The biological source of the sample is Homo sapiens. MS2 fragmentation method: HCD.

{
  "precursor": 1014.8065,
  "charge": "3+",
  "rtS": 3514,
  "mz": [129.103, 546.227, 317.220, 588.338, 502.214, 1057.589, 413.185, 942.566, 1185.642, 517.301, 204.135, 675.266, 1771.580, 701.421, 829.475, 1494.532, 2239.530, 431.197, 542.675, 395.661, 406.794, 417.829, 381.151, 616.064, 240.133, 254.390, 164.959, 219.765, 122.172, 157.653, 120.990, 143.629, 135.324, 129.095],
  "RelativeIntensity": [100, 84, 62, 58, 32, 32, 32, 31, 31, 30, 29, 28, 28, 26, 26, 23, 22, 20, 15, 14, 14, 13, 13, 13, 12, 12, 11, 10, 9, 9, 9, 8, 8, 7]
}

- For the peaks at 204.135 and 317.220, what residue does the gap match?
  The match is leucine or isoleucine (L/I): gap 113.085, residue mass 113.084.

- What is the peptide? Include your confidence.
  (ac)-MKEDEPWYDHQDLQQDLQLAAELGK (0.99)

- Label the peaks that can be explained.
  y2 at 204.135, y3 at 317.220, y5 at 517.301, y6 at 588.338, y7 at 701.421, y8 at 829.475, y9 at 942.566, y10 at 1057.589, y11 at 1185.642, b3 at 431.197, b4 at 546.227, b5 at 675.266, y1-H2O at 129.103, b3-H2O at 413.185, DHQ internal at 381.151, KEDE internal at 502.214

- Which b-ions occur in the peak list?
  b3, b4 and b5.

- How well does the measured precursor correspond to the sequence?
  Error in ppm: -3.3 (calculated m/z 1014.8098).

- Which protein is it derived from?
  Cerebellar degeneration-related protein 2 (CDR2, Q01850), residues 12 to 36.